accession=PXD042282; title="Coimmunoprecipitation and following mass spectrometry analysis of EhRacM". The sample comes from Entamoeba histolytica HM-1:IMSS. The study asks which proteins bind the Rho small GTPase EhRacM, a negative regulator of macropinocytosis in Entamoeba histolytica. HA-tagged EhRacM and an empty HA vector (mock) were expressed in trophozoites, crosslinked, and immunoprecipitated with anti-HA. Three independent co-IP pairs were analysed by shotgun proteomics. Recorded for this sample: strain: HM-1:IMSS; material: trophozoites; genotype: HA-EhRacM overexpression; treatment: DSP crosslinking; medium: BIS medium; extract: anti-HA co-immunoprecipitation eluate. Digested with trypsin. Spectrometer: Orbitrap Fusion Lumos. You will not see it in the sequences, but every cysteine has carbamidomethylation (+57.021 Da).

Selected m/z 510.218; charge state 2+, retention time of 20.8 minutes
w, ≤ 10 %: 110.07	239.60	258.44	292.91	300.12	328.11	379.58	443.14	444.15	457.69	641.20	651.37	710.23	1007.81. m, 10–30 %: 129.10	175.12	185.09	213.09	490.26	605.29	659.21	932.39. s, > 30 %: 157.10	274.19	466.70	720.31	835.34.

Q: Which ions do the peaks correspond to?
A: a2 = 157.10 | y1 = 175.12 | b2 = 185.09 | int PD = 213.09 | y2 = 274.19 | b3 = 300.12 | int PDD = 328.11 | int PDDD = 443.14 | y8-H2O^2 = 457.69 | y8^2 = 466.70 | y4 = 490.26 | y5 = 605.29 | int PDDDTD = 659.21 | y6 = 720.31 | y7 = 835.34 | y8 = 932.39

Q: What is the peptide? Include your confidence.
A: SPDDDTDVR
How sure: 99%
Lower-ranked matches: none

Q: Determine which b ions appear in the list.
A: b2 and b3.

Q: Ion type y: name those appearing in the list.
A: y1, y2, y4, y5, y6, y7 and y8.

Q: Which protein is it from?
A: non-specific serine/threonine protein kinase (EHI_137120, B1N3W3), residues 138 to 146 (other genes whose proteins hold it: 1).